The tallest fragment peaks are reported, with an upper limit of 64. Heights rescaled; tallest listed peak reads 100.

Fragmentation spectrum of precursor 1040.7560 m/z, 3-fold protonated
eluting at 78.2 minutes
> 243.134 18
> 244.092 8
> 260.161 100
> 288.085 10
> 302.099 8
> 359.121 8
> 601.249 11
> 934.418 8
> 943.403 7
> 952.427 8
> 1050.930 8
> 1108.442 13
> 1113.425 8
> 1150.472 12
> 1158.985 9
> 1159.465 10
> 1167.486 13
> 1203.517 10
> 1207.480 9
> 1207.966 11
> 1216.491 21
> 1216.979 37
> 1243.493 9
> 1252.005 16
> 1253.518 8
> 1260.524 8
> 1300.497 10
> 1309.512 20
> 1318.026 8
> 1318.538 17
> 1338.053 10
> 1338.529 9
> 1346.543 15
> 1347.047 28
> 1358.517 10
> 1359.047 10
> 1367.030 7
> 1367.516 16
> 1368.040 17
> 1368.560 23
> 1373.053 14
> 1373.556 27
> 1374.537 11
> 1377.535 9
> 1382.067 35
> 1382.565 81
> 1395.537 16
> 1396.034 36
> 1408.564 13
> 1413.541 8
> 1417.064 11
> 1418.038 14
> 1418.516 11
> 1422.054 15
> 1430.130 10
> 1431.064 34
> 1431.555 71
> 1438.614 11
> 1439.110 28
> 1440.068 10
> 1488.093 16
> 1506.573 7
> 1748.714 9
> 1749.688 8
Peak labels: y2 = 260.161 | b26-H3PO4++ M+1 = 1382.565 | b26++ M+1 = 1431.555 | b25++ M+1 = 1396.034 | b26-H3PO4++ = 1382.067 | b26++ = 1431.064 | b25-H3PO4++ M+1 = 1347.047 | b27-H3PO4++ M+1 = 1439.110 | b21++ = 1216.491 | b23++ = 1309.512 | y2-NH3 = 243.134 | b24-H3PO4++ M+1 = 1318.538 | b22++ = 1252.005 | b25++ = 1395.537 | b25-H3PO4++ = 1346.543 | b26-H2O++ = 1422.054 | b21-H3PO4++ = 1167.486 | b19++ = 1108.442 | b20-NH3++ = 1150.472 | b21-NH3++ = 1207.966 | b27-H3PO4++ = 1438.614 | b6 = 601.249 | b23-H2O++ = 1300.497 | b24-NH3++ = 1358.517 | DDG internal = 288.085 | b21-H2O++ = 1207.480 | b15 = 1748.714 | b22-NH3++ = 1243.493 | b20++ = 1158.985 | b12 = 1377.535 | QD internal = 244.092 | b18++ = 1050.930 | b3 = 302.099 | y22++ = 1260.524 | b9 = 952.427 | ADDG internal = 359.121 | b24-H3PO4++ = 1318.026 | b9-H2O = 934.418 | b16++ = 943.403 | b13 = 1506.573 | b24++ = 1367.030
Peptide call: GDEEGLLTHS[+79.9663]EEELEHSQDTDADDGALQ - 80% or GDEEGLLT[+79.9663]HSEEELEHSQDTDADDGALQ - 20%
Protein: RNA-binding protein Raly (RALY, Q9UKM9) | Location: 279-306 | Protein's organism: Homo sapiens

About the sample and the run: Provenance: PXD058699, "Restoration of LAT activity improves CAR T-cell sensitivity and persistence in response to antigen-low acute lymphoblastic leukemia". The biological source of the sample is Homo sapiens. Conditions of this sample: strain: Jurkat (CD22BBz CAR clone) co-incubated with NALM6; material: cells; time: 15 min co-incubation; extract: phosphopeptides (TiO2 and Fe-NTA enrichment); fraction: high pH fraction 6. The proteins underwent trypsin digestion. MS instrument: Q Exactive HF-X | fragmentation: HCD.